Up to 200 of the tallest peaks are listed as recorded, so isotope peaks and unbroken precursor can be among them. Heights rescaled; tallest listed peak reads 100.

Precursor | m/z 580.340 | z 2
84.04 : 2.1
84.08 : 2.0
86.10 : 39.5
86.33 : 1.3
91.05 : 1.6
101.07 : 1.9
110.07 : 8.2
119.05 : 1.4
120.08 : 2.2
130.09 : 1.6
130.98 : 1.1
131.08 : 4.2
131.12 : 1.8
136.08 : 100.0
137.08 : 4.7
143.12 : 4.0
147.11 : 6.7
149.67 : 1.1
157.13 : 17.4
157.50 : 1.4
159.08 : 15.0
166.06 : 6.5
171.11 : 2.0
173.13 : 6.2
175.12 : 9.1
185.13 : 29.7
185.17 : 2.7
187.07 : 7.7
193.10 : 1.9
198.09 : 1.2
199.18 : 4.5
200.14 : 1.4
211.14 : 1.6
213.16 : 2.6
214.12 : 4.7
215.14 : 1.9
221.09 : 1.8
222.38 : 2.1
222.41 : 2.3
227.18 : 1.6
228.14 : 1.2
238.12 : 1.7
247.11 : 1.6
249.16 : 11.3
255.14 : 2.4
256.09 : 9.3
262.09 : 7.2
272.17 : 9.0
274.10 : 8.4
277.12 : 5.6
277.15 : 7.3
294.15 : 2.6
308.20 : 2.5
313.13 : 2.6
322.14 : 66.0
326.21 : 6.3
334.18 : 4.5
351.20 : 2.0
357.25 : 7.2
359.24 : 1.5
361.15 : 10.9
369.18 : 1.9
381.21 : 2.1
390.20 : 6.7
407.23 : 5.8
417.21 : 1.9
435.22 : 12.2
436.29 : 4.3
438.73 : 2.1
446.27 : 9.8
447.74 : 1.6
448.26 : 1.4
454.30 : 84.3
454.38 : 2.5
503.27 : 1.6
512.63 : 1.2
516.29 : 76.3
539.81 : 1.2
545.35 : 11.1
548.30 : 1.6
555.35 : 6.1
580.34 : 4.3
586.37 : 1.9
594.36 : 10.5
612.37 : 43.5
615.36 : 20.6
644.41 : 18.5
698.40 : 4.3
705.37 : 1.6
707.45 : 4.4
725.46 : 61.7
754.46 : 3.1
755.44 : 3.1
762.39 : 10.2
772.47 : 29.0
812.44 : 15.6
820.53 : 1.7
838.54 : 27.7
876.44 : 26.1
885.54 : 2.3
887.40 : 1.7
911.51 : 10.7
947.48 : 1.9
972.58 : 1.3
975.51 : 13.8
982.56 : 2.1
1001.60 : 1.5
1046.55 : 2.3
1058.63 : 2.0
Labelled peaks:
84.08 → Imm-K-NH3
86.10 → Imm-L/I
130.09 → y1-NH3
131.08 → a2
136.08 → Imm-Y
137.08 → Imm-Y isotope
143.12 → int. LG-CO
147.11 → y1
159.08 → b2
171.11 → int. LG
193.10 → int. GY-CO
199.18 → int. LL-CO
211.14 → int. PI
221.09 → int. GY
227.18 → int. LL
249.16 → int. YL-CO
277.15 → int. YL
294.15 → a3
308.20 → int. PPI
322.14 → b3
334.18 → int. GYL
357.25 → y3
407.23 → a4
417.21 → b4-H2O
435.22 → b4
436.29 → y4-H2O
454.30 → y4
555.35 → y5
580.34 → precursor++
594.36 → y6-H2O
612.37 → y6
707.45 → y7-H2O
725.46 → y7
820.53 → y8-H2O
838.54 → y8
1001.60 → y9
1058.63 → y10
Best match: TGYLLGTPPIK, probability 99%
Explained intensity: 54%; From protein: Oligopeptide transporter (SMACR_00272, A0A8S9A443); Organism: Sordaria macrospora; Stretches of unproven order: P9-I10

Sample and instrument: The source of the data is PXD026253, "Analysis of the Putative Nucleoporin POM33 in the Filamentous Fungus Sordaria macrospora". This one is from Sordaria macrospora. Digestion was done with trypsin. MS used: Q Exactive HF. Peaks come from MaxQuant's processed lists, in which most multiply charged fragments are given as 1+.